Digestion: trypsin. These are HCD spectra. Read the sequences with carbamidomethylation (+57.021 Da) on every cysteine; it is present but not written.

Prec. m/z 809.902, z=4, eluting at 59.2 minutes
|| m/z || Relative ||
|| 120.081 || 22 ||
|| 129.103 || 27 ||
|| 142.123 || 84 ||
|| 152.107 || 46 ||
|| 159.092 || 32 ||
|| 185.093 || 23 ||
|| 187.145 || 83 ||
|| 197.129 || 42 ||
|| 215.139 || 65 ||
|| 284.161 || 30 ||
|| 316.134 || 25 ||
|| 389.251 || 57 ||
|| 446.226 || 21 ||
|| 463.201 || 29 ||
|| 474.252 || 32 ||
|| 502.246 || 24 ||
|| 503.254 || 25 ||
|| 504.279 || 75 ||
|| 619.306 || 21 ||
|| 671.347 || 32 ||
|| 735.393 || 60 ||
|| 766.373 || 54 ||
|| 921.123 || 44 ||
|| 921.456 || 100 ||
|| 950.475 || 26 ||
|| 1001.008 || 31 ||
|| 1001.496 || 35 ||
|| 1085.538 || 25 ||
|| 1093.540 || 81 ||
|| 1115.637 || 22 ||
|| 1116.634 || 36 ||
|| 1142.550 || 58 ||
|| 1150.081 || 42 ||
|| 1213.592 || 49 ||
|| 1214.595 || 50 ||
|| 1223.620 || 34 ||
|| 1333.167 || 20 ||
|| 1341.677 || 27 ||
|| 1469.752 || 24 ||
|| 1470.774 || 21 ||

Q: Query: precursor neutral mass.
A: It is 3235.579 Da, since (m/z − 1.00728) × 4 gives that value.

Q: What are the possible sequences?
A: LTSSSPSMFIGQWVMDKKAGYGVFDDITR
Estimated probability: 0.99

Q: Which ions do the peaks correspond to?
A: 120.081 Imm-F, 159.092 Imm-W, 185.093 internal-SP, 187.145 a(2), 197.129 b(2)-H2O, 215.139 b(2), 284.161 b(3)-H2O, 316.134 internal-PSM, 389.251 y(3), 463.201 internal-PSMF, 504.279 y(4), 619.306 y(5), 671.347 y(12)²⁺, 735.393 y(13)²⁺, 766.373 y(6), 921.123 y(24)³⁺, 921.456 y(24)³⁺ M+1, 1001.008 y(17)²⁺, 1085.538 y(9), 1093.540 y(19)²⁺, 1142.550 y(10), 1150.081 y(20)²⁺, 1213.592 y(11), 1214.595 y(11) M+1, 1223.620 y(21)²⁺, 1341.677 y(12)

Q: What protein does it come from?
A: Alsin (ALS2, Q96Q42), residues 1143 to 1171.